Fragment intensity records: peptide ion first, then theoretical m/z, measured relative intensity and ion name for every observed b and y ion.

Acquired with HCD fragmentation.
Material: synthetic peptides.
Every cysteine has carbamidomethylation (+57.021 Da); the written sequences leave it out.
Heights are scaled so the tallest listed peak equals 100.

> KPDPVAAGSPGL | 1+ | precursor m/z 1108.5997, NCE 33
	980.505 : 7 (y11)
	977.505 : 5 (b11)
	920.484 : 5 (b10)
	883.452 : 3 (y10)
	823.431 : 100 (b9)
	768.425 : 49 (y9)
	736.399 : 28 (b8)
	679.377 : 55 (b7)
	608.340 : 45 (b6)
	572.304 : 10 (y7)
	537.303 : 43 (b5)
	501.267 : 7 (y6)
	438.235 : 8 (b4)
	430.230 : 1 (y5)
	373.208 : 8 (y4)
	341.182 : 40 (b3)
	286.176 : 44 (y3)
	226.155 : 19 (b2)
	189.123 : 1 (y2)

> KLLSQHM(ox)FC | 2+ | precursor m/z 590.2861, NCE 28
	1051.470 : 35 (y8)
	1001.524 : 14 (b8)
	938.386 : 76 (y7)
	854.455 : 28 (b7)
	825.302 : 60 (y6)
	738.270 : 8 (y5)
	707.420 : 38 (b6)
	610.211 : 48 (y4)
	570.361 : 12 (b5)
	526.239 : 29 (y8²⁺)
	501.266 : 59 (b8²⁺)
	473.152 : 30 (y3)
	469.697 : 5 (y7²⁺)
	442.302 : 5 (b4)
	427.731 : 85 (b7²⁺)
	355.270 : 32 (b3)
	354.214 : 24 (b6²⁺)
	326.117 : 73 (y2)
	242.186 : 28 (b2)
	179.048 : 100 (y1)

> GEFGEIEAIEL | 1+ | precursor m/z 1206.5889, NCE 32
	833.368 : 51 (b8)
	633.288 : 39 (b6)
	520.204 : 46 (b5)
	391.161 : 16 (b4)
	334.140 : 100 (b3)
	187.071 : 44 (b2)

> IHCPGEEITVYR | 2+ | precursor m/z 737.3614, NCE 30
	1223.573 : 66 (y10)
	1136.541 : 1 (b10)
	1063.542 : 100 (y9)
	966.489 : 8 (y8)
	936.424 : 2 (b8)
	909.468 : 1 (y7)
	823.340 : 1 (b7)
	780.425 : 5 (y6)
	680.819 : 24 (y11²⁺)
	651.382 : 4 (y5)
	612.290 : 18 (y10²⁺)
	538.298 : 3 (y4)
	532.275 : 4 (y9²⁺)
	437.251 : 1 (y3)
	411.181 : 59 (b3)
	338.182 : 2 (y2)
	251.150 : 66 (b2)
	175.119 : 3 (y1)

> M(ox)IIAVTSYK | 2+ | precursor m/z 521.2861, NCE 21
	894.529 : 6 (y8)
	781.445 : 100 (y7)
	668.361 : 54 (y6)
	597.324 : 13 (y5)
	544.316 : 4 (b5)
	498.256 : 16 (y4)
	445.248 : 5 (b4)
	397.208 : 4 (y3)
	391.226 : 3 (y7²⁺)
	374.211 : 29 (b3)
	310.176 : 1 (y2)
	261.127 : 46 (b2)
	147.113 : 2 (y1)